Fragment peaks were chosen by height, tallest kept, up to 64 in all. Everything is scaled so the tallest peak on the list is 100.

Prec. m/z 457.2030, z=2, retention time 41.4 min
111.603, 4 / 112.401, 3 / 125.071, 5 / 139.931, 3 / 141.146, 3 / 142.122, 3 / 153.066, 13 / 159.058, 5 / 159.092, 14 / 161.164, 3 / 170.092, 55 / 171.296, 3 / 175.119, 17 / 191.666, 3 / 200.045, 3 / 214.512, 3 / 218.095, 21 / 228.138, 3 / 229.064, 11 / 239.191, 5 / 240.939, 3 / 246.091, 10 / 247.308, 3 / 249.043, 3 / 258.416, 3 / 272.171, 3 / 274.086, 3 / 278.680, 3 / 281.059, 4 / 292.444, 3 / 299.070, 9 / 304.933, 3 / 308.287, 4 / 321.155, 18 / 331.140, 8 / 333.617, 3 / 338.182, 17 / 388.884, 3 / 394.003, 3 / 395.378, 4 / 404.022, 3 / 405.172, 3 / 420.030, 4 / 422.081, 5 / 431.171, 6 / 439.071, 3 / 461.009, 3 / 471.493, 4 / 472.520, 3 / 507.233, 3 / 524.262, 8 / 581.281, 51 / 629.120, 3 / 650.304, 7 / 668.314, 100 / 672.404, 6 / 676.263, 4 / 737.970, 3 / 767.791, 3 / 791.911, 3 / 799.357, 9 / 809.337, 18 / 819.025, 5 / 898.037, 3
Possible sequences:
1) NMSGWYR | confident, 99%
Modified residues: none; Formula: C40H56N12O11S; Mass error: +0.2 ppm; Bonds covered: 6 of 6; Order not fixed by the main ion series: none
Marked peaks: 159.092 [immonium W]; 175.119 [y1]; 218.095 [a2]; 229.064 [b2-NH3]; 246.091 [b2]; 321.155 [y2-NH3]; 331.140 [int(SGW)]; 338.182 [y2]; 507.233 [y3-NH3]; 524.262 [y3]; 581.281 [y4]; 650.304 [y5-H2O]; 668.314 [y5]; 799.357 [y6]

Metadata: The sample was sourced from Homo sapiens. Sample details: clinical group: histologically normal; time: adult; material: pancreas; extract: basic reversed-phase peptide fractionation; method: basic reversed-phase fractionation, LTQ Orbitrap Elite; fraction: 10. The digest was prepared with trypsin. Fragmentation method: HCD.